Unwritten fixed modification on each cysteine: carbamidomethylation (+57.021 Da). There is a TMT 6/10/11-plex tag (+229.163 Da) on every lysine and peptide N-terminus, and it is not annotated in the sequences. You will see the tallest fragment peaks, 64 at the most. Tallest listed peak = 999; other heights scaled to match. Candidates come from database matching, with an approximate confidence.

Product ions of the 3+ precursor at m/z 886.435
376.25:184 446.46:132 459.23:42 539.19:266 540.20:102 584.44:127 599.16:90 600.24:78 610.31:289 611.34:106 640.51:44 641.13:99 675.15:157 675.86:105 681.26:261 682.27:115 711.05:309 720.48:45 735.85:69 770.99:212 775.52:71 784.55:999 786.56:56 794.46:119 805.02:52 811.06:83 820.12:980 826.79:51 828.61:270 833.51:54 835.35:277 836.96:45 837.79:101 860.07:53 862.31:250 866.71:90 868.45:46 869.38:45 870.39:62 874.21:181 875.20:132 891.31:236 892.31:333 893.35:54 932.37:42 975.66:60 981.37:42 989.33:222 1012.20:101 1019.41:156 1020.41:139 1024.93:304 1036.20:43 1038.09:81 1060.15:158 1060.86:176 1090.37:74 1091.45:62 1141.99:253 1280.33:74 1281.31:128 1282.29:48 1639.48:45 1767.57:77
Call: HYS(ph)PEDELSAEAQPIAAYK 80% / HYSPEDELS(ph)AEAQPIAAYK 15%
The fragments leave the site open.
Measured neutral mass: 2656.283 Da
Peak assignments (top candidate): 376.25: y1, 446.46: y6²⁺, 539.19: y2, 540.20: y2 M+1, 584.44: b7²⁺, 599.16: b3-H3PO4, 610.31: y3 or y9²⁺, 641.13: b8²⁺, 675.15: b9-H2O²⁺, 681.26: y4, 682.27: y4 M+1, 711.05: b10-H2O²⁺, 770.99: b12-H3PO4²⁺, 784.55: b11²⁺, 794.46: y5, 820.12: b12²⁺, 835.35: b13-H3PO4²⁺, 868.45: y14²⁺, 891.31: y6, 975.66: b16-H3PO4²⁺, 981.37: y16²⁺, 989.33: b15²⁺, 1019.41: y7, 1024.93: b16²⁺, 1038.09: b6, 1060.15: b17²⁺, 1090.37: y8, 1091.45: y8 M+1, 1141.99: b18²⁺, 1280.33: b8

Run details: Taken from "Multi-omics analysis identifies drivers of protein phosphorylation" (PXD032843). Sample source (organism): Mus musculus. Sample details: strain: Collaborative Cross strains (mixed in multiplex); material: liver; treatment: fasted 6 hours; extract: Fe-NTA phosphopeptide enrichment; multiplexed samples: male and female mice of 58 Collaborative Cross strains plus pooled reference. Cleaved with trypsin. Method used for fragmentation: CID. Fragment m/z values are accurate only to about 0.5.